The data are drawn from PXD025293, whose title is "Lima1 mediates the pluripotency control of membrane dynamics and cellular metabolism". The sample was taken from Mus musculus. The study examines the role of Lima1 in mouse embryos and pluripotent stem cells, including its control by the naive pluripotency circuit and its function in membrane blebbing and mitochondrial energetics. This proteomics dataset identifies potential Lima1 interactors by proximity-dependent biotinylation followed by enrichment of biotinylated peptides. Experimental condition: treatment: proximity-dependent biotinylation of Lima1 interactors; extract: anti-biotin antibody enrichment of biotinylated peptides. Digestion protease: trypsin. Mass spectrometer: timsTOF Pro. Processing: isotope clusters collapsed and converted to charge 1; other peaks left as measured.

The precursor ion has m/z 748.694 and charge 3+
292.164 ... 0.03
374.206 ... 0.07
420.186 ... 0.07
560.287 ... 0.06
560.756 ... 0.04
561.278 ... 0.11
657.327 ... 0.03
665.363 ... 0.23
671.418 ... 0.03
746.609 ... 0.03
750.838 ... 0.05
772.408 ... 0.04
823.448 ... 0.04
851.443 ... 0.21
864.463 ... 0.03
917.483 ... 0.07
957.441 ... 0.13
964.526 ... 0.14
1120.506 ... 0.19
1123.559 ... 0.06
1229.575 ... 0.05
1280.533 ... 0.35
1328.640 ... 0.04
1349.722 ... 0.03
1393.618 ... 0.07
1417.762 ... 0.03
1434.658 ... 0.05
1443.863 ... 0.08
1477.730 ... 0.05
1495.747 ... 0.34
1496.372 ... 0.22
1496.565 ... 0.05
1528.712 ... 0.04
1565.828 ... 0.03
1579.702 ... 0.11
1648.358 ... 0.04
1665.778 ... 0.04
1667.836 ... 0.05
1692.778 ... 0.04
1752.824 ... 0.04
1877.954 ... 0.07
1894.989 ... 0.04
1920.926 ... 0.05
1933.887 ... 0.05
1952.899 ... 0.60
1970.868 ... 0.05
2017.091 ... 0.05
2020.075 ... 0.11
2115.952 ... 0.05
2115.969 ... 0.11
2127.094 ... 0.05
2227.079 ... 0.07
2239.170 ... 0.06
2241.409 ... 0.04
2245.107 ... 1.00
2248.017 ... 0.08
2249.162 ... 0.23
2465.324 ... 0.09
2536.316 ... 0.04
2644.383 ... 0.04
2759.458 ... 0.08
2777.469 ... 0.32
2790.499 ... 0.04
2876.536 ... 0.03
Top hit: KYPYLWLC[+57.0215]YN[-17.0265]GEIYNHK - low; else KYPYLWLC[+57.0215]YNGEIYN[-17.0265]HK - very low
Too few site-determining ions to place the modification firmly.
Neutral mass: 2243.060 Da
Assignments for the first candidate:
b2	292.164
int(PYL)	374.206
int(PYLW)	560.287
y9++	560.756
y4	561.278
y5-NH3	657.327
b5	665.363
a6	823.448
b6	851.443
y8	957.441
b7	964.526
y9	1120.506
y10	1280.533
y11	1393.618
y12	1579.702
b13-H2O	1665.778
y13	1692.778
y15	1952.899
y16	2115.969